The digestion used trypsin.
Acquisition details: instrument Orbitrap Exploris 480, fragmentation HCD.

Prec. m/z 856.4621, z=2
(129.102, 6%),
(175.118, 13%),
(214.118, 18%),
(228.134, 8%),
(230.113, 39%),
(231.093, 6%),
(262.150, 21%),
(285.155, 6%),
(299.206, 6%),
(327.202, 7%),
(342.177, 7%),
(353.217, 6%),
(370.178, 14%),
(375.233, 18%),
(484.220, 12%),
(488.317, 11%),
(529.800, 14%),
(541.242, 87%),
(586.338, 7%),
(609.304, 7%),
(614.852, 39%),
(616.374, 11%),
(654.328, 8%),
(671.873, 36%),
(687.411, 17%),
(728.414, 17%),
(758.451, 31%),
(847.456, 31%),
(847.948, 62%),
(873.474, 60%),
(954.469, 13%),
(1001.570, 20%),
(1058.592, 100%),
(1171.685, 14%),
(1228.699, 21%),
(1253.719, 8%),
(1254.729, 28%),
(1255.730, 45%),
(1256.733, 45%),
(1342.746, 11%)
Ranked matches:
1. C[+39.9949]ILNGLGKDAAQIISR [medium, 75%]
Fragment ions: 175.118 (y1), 228.134 (internal LN), 262.150 (y2), 285.155 (internal LNG), 299.206 (internal LGK), 342.177 (internal NGLG), 370.178 (b3), 375.233 (y3), 484.220 (b4), 488.317 (y4), 529.800 (y10++), 541.242 (b5), 586.338 (y11++), 614.852 (y12++), 616.374 (y5), 654.328 (b6), 671.873 (y13++), 687.411 (y6), 728.414 (y14++), 758.451 (y7), 847.456 (precursor-H2O++), 847.948 (precursor-NH3++), 873.474 (y8), 954.469 (b9), 1001.570 (y9), 1058.592 (y10), 1171.685 (y11), 1228.699 (y12), 1342.746 (y13)